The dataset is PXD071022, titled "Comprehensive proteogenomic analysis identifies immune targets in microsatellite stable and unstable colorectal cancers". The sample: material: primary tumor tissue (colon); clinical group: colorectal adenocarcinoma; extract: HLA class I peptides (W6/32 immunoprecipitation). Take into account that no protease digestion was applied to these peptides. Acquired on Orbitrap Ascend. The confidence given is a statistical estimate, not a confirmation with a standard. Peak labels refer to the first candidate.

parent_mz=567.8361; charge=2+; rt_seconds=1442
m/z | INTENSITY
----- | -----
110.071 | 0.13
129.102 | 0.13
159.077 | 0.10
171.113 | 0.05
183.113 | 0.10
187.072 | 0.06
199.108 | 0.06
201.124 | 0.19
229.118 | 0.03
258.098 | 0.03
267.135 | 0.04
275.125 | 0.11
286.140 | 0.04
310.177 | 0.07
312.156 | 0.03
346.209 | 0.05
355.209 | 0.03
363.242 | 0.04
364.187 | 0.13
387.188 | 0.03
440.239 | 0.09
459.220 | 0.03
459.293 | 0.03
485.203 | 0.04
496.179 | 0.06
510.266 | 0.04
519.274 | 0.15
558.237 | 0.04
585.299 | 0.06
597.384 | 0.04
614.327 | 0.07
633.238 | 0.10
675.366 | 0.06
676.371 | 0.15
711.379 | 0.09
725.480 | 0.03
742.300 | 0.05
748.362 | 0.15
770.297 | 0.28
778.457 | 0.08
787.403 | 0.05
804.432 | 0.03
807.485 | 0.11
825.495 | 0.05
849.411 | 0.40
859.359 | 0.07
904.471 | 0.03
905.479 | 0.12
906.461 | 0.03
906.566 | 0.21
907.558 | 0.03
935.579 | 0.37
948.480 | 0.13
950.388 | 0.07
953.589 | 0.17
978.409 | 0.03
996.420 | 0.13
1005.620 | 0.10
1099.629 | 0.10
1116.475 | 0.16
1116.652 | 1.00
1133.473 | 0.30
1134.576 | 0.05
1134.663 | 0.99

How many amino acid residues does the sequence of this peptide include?
9 amino acid residues.

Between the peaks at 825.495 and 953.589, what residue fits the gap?
The spacing comes out at 128.094. That corresponds to lysine (K), residue mass 128.095.

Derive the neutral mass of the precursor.
Evaluating 2 × (m/z − 1.00728) gives 1133.658 Da.

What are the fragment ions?
310.177 is y2+ +KY | 778.457 is y6+ | 1005.620 is y8+ +VK | 229.118 is b2+ +EV | 825.495 is b7+ | 953.589 is b8+ +K | 807.485 is b7-H2O+ | 935.579 is b8-H2O+ | 201.124 is a2+ | 1134.663 is precursor+

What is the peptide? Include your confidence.
EVKARLQKY (0.99)
Apparently also in the isolation window: DAVTYTEHAK (2+), giving 187.072 is b2+ | 286.140 is b3+ | 355.209 is y3+ | 387.188 is b4+ | 585.299 is y5+ | 748.362 is y6+ | 849.411 is y7+ | 948.480 is y8+